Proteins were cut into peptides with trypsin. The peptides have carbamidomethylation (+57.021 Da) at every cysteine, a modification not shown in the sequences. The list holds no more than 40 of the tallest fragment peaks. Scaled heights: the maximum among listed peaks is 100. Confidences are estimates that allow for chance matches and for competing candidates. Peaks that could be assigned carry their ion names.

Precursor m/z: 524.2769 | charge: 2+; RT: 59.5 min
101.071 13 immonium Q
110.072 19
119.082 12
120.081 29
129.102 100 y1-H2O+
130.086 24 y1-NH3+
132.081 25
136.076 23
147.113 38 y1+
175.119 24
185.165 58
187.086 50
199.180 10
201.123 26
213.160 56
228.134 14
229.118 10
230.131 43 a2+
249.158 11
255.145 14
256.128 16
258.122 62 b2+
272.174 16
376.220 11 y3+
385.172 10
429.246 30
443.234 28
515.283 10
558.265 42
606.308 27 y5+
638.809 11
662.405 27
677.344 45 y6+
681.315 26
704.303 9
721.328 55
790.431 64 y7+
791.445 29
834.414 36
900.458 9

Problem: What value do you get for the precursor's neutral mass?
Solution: 1046.539 Da, which is the difference m/z − 1.00728 multiplied by 2.

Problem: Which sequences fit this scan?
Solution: AWLATETQK - very high

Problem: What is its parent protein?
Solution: CMRF35-like molecule 9 (Cd300lg, Q1ERP8), residues 235 to 243.

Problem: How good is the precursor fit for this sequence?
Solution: The calculated m/z comes out at 524.2771, for an error of -0.4 ppm.

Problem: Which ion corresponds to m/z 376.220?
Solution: m/z 376.220 corresponds to y3+, i.e. the last 3 residues (TQK), charge 1+.

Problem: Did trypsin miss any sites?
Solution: Missed cleavages: none.